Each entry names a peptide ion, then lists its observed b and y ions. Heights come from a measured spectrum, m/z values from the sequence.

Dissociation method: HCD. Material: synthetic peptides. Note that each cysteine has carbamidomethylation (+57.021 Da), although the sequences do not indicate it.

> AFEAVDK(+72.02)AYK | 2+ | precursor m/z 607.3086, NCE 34
866.462 ... 1000 y7, 995.504 ... 927 y8, 219.113 ... 867 b2, 696.356 ... 693 y5,
795.425 ... 586 y6, 581.329 ... 423 y4, 348.155 ... 359 b3, 381.213 ... 302 y3,
310.176 ... 296 y2, 147.113 ... 180 y1, 419.193 ... 111 b4, 398.216 ... 31 y6²⁺,
1142.573 ... 20 y9, 348.682 ... 12 y5²⁺, 534.256 ... 11 b9²⁺, 518.261 ... 7 b5

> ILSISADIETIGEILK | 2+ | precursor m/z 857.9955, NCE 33
1288.699 ... 1000 y12, 227.175 ... 679 b2, 314.207 ... 527 b3, 902.519 ... 482 y8,
1488.816 ... 478 y14, 559.345 ... 463 y5, 1130.630 ... 387 y10, 1201.667 ... 377 y11,
773.477 ... 326 y7, 1015.603 ... 277 y9, 147.113 ... 252 y1, 672.429 ... 164 y6,
260.197 ... 138 y2, 1401.784 ... 99 y13, 373.281 ... 93 y3, 427.292 ... 65 b4

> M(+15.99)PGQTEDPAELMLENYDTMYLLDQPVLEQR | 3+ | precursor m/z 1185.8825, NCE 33
984.511 ... 1000 y8, 741.425 ... 903 y6, 869.484 ... 792 y7, 175.119 ... 706 y1,
1373.742 ... 557 y11, 1097.595 ... 454 y9, 545.304 ... 435 y4, 1210.679 ... 410 y10,
1072.425 ... 387 b10, 775.293 ... 387 b7, 432.220 ... 320 y3, 303.178 ... 310 y2

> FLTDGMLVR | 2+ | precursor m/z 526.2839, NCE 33
791.408 ... 1000 y7, 175.119 ... 448 y1, 575.333 ... 439 y5, 690.360 ... 258 y6,
904.492 ... 190 y8, 261.160 ... 169 b2, 387.271 ... 85 y3, 274.187 ... 62 y2

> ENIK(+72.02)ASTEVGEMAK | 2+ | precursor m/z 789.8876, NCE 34
1022.482 ... 1000 y10, 951.445 ... 782 y9, 244.093 ... 733 b2, 1222.598 ... 429 y11,
535.254 ... 357 y5, 218.150 ... 213 y2, 634.323 ... 206 y6, 864.413 ... 197 y8,
349.190 ... 171 y3, 357.177 ... 153 b3, 147.113 ... 138 y1, 763.365 ... 113 y7,
1335.682 ... 90 y12, 611.803 ... 63 y11²⁺, 478.233 ... 60 y4, 557.293 ... 43 b4

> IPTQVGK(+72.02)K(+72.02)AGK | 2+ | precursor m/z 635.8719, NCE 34
579.330 ... 1000 y10²⁺, 732.425 ... 890 y6, 1060.600 ... 772 y9, 831.493 ... 669 y7,
959.552 ... 433 y8, 147.113 ... 376 y1, 1157.652 ... 273 y10, 204.134 ... 271 y2,
475.287 ... 242 y4, 211.144 ... 226 b2, 275.171 ... 157 y3, 312.192 ... 90 b3,
480.280 ... 79 y8²⁺, 675.404 ... 77 y5, 440.250 ... 68 b4

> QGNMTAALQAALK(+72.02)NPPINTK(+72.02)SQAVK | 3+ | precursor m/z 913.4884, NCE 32
627.856 ... 1000 y11²⁺, 1254.705 ... 649 y11, 1157.652 ... 170 y10, 1368.748 ... 153 y12,
1057.510 ... 119 b11, 947.516 ... 99 y8, 1170.594 ... 85 b12, 986.472 ... 83 b10,
147.113 ... 81 y1, 674.293 ... 70 b7, 246.181 ... 70 y2, 1568.864 ... 52 y13,
787.377 ... 47 b8, 915.435 ... 43 b9, 300.130 ... 40 b3, 532.309 ... 39 y5,
732.425 ... 37 y6, 579.330 ... 37 y10²⁺, 684.878 ... 35 y12²⁺, 431.171 ... 35 b4,
833.473 ... 30 y7, 186.087 ... 29 b2, 317.218 ... 23 y3, 445.277 ... 22 y4,
603.255 ... 19 b6, 532.218 ... 17 b5, 1060.600 ... 16 y9, 1681.948 ... 15 y14,
159.113 ... 8 y3²⁺, 1581.805 ... 8 b15, 1752.985 ... 6 y15, 1211.623 ... 3 b22²⁺,
1484.753 ... 2 b14

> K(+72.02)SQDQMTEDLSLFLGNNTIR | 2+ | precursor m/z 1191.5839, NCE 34
1134.627 ... 1000 y10, 674.358 ... 971 y6, 934.510 ... 916 y8, 787.442 ... 753 y7,
1247.711 ... 738 y11, 1592.828 ... 576 y14, 175.119 ... 568 y1, 1362.738 ... 561 y12,
1047.595 ... 469 y9, 1491.780 ... 380 y13, 288.155 ... 340 b2, 531.241 ... 287 b4,
1723.868 ... 287 y15, 416.214 ... 273 b3, 288.203 ... 178 y2, 659.299 ... 155 b5,
617.337 ... 152 y5, 389.251 ... 110 y3, 790.340 ... 101 b6, 1966.954 ... 95 y17,
503.294 ... 95 y4, 1851.927 ... 82 y16

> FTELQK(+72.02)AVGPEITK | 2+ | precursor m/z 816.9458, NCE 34
644.361 ... 1000 y6, 814.467 ... 663 y8, 1014.583 ... 545 y9, 743.430 ... 455 y7,
587.340 ... 295 y5, 378.166 ... 273 b3, 248.160 ... 263 y2, 1142.642 ... 205 y10,
249.123 ... 191 b2, 1255.726 ... 172 y11, 361.245 ... 125 y3, 1384.768 ... 92 y12,
491.250 ... 91 b4, 147.113 ... 86 y1, 619.309 ... 48 b5, 819.425 ... 37 b6,
890.462 ... 34 b7, 989.530 ... 15 b8, 1046.552 ... 13 b9, 1485.816 ... 10 y13,
571.824 ... 9 y10²⁺, 572.306 ... 8 b10²⁺, 507.795 ... 7 y9²⁺

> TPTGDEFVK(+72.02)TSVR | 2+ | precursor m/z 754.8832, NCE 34
1209.611 ... 1000 y10, 1310.659 ... 995 y11, 662.383 ... 660 y5, 908.520 ... 571 y7,
761.452 ... 527 y6, 1037.563 ... 514 y8, 175.119 ... 494 y1, 199.108 ... 467 b2,
704.359 ... 462 y12²⁺, 462.267 ... 339 y4, 1152.589 ... 319 y9, 361.219 ... 133 y3,
472.204 ... 117 b5, 357.177 ... 107 b4, 300.155 ... 92 b3, 1407.711 ... 74 y12,
847.383 ... 51 b8, 601.246 ... 38 b6

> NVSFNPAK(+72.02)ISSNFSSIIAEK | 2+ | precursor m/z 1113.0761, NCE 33
1182.600 ... 1000 y11, 214.119 ... 908 b2, 1295.684 ... 789 y12, 1095.568 ... 650 y10,
1663.890 ... 575 y15, 460.277 ... 493 y4, 1331.659 ... 493 b12, 347.193 ... 396 y3,
147.113 ... 380 y1, 832.449 ... 299 y15²⁺, 301.151 ... 294 b3, 1008.536 ... 270 y9,
562.262 ... 214 b5, 1566.837 ... 212 y14, 1777.933 ... 211 y16, 747.425 ... 208 y7,
1495.800 ... 205 y13, 889.470 ... 191 y16²⁺, 660.393 ... 179 y6

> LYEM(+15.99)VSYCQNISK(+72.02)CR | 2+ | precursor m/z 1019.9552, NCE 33
406.197 ... 1000 b3, 175.119 ... 865 y1, 277.155 ... 842 b2, 553.233 ... 749 b4

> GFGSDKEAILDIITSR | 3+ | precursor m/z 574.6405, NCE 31
476.283 ... 1000 y4, 704.394 ... 811 y6, 363.199 ... 633 y3, 792.352 ... 598 b8,
589.367 ... 521 y5, 905.436 ... 512 b9, 817.478 ... 330 y7, 175.119 ... 279 y1,
1133.547 ... 276 b11, 205.097 ... 238 b2, 759.412 ... 173 y14²⁺, 262.151 ... 144 y2,
567.277 ... 79 b11²⁺, 453.222 ... 63 b9²⁺, 592.273 ... 62 b6, 295.187 ... 58 y5²⁺,
1018.520 ... 56 b10, 1001.599 ... 56 y9, 721.315 ... 53 b7, 930.562 ... 46 y8,
349.151 ... 42 b4, 1130.642 ... 39 y10, 464.178 ... 32 b5, 1246.631 ... 30 b12,
730.885 ... 29 b14²⁺, 687.385 ... 28 y12²⁺, 238.645 ... 20 y4²⁺, 396.680 ... 13 b8²⁺,
680.361 ... 12 b13²⁺, 629.872 ... 7 y11²⁺, 509.764 ... 6 b10²⁺, 182.103 ... 3 y3²⁺,
1258.737 ... 1 y11

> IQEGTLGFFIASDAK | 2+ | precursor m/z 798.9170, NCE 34
242.150 ... 1000 b2, 955.488 ... 551 y9, 1355.684 ... 491 y13, 147.113 ... 353 y1,
529.262 ... 316 b5, 642.346 ... 240 b6, 218.150 ... 168 y2, 1068.572 ... 138 y10,
333.177 ... 85 y3, 371.193 ... 81 b3, 699.367 ... 79 b7